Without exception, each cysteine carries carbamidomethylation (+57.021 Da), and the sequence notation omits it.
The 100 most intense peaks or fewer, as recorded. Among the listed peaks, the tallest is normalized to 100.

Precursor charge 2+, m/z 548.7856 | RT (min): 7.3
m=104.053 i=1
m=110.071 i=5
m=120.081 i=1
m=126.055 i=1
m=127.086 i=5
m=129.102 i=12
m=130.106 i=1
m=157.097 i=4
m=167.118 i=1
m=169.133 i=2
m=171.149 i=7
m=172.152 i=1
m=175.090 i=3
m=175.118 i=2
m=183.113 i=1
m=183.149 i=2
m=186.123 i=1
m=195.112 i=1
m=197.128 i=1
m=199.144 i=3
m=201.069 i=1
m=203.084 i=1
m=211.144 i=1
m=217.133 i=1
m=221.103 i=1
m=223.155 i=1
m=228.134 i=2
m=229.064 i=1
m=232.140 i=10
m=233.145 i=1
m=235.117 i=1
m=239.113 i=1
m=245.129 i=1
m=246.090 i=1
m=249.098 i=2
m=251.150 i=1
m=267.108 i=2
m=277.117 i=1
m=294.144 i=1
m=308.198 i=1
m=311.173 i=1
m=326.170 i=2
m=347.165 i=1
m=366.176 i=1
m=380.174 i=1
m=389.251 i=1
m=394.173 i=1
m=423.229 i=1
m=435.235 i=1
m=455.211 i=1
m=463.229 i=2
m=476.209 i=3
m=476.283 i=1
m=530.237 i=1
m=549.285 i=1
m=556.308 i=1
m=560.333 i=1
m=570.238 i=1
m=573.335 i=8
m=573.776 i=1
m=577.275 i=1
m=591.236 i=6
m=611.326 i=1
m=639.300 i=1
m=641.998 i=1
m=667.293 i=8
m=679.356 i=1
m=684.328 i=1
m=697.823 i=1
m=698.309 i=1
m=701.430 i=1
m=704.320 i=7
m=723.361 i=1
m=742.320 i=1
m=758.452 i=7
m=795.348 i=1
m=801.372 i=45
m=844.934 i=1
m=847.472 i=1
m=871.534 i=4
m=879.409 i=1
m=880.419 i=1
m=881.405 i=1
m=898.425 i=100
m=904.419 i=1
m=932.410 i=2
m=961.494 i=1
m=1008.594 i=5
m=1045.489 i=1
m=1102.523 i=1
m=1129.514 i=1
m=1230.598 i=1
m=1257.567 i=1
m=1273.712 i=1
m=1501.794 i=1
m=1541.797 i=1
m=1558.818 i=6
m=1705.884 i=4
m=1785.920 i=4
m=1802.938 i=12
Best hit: VVPPLDEDGR, very strong, 99%
Modified residues: none
Chemical formula: C47H77N13O17
Precursor error: +0.6 ppm
Intensity explained: 61%
Backbone bonds with an ion: 8 of 9
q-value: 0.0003
Residues whose order the peaks leave open: none
Matched peaks: internal PP-28 at 167.118 | internal VP-28 at 169.133 | a2 at 171.149 | a2+i at 172.152 | y1 at 175.118 | internal PL-28 at 183.149 | internal PP at 195.112 | internal VP at 197.128 | b2 at 199.144 | internal PL at 211.144 | y2 at 232.140 | y2+i at 233.145 | internal PPL at 308.198 | internal PLD at 326.170 | y3 at 347.165 | internal PLDE at 455.211 | y4 at 476.209 | internal PLDED at 570.238 | y5 at 591.236 | internal PPLDED at 667.293 | y6 at 704.320 | y7 at 801.372 | y8-17 at 881.405 | y8 at 898.425
Probable co-eluting peptide: GVAMNPVEHPFGGGNHQHIGKPSTIR [z=5] - b2 at 157.097 | b3 at 228.134 | y3 at 389.251 | y4 at 476.283 | y5 at 573.335 | y6 at 701.430 | y7 at 758.452 | y8 at 871.534 | y9 at 1008.594 | y11 at 1273.712 | y14 at 1501.794 | y15 at 1558.818 | y16 at 1705.884 | y17 at 1802.938

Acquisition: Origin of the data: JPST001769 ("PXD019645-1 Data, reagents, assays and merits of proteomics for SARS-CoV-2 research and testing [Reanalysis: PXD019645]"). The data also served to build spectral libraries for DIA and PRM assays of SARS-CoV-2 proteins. The enzyme used for digestion was trypsin. What were the spectra measured on? Orbitrap Fusion Lumos.